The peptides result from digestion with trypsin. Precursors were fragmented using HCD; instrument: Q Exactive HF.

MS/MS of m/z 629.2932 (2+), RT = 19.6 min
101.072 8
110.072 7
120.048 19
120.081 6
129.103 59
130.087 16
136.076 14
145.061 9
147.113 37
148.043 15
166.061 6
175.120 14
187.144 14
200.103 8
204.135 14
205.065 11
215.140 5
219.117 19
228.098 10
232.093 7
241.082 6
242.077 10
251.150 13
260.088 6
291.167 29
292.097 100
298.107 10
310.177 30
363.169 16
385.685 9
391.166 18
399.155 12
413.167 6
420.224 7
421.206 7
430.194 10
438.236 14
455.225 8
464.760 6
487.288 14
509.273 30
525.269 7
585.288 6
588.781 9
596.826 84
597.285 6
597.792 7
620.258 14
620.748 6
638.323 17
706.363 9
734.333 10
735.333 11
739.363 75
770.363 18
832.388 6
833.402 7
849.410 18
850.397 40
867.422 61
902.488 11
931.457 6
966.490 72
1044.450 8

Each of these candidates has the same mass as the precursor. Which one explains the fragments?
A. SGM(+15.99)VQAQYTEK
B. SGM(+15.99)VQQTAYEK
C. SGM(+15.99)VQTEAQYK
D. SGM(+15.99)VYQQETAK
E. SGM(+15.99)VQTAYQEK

Answer: C
Matching the b and y ions to the spectrum gives 7 for A, 7 for B, 10 for C, 6 for D and 8 for E.

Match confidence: 0.99
Interpreted peaks: 147.113 is y1; 310.177 is y2; 438.236 is y3; 509.273 is y4; 739.363 is y6; 867.422 is y7; 966.490 is y8; 145.061 is b2; 292.097 is b3; 391.166 is b4; 129.103 is y1-H2O; 130.087 is y1-NH3; 420.224 is y3-H2O; 421.206 is y3-NH3; 849.410 is y7-H2O; 850.397 is y7-NH3; 228.098 is b3-CH4SO; 455.225 is b5-CH4SO; 363.169 is a4; 200.103 is internal AQ; 205.065 is internal GM(+15.99); 430.194 is internal QTEA; 101.072 is imm(Q); 136.076 is imm(Y)